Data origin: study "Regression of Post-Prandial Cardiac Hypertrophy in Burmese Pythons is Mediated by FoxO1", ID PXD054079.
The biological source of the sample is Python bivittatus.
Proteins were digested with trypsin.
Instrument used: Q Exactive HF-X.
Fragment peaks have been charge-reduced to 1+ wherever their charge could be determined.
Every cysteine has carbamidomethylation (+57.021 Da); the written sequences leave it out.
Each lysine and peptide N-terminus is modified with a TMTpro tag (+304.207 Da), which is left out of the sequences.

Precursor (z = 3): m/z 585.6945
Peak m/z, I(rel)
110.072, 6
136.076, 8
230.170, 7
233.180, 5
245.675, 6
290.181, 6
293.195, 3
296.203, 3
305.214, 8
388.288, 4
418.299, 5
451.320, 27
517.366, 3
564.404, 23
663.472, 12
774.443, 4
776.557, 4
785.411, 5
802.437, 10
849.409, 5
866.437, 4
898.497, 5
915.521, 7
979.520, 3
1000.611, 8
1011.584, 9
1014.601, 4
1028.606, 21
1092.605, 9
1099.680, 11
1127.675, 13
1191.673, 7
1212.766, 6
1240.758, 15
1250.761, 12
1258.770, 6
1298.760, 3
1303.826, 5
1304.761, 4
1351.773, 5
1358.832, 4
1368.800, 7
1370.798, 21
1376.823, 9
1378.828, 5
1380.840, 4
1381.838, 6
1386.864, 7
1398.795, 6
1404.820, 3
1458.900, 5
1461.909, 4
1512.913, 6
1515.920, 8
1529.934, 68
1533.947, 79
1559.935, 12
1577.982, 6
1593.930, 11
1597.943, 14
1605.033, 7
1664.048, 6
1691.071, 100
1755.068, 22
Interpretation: M[Oxidation]REELLVIK (high)
Modified residues: oxidation on M1; Elemental formula: C66[13C]14H141N15[15N]4O21S; Cleavages seen: 6 of 8; Species: Python bivittatus; Neutral mass: 1754.062 Da; Stretches of unproven order: R2-E4
Matched peaks: y1 +K (451.32), y2 +I (564.40), y3 +V (663.47), y4 +L (776.56), y8 (1303.83), b4 (866.44), b5 +L (979.52), b6 +L (1092.61), b7 +V (1191.67), b8 +I (1304.76), b4-64 (802.44), b4-17 (849.41), b5-64 (915.52), b6-64 (1028.61), b7-64 (1127.68), b8-64 (1240.76), precursor (1755.07), whole tag (305.21)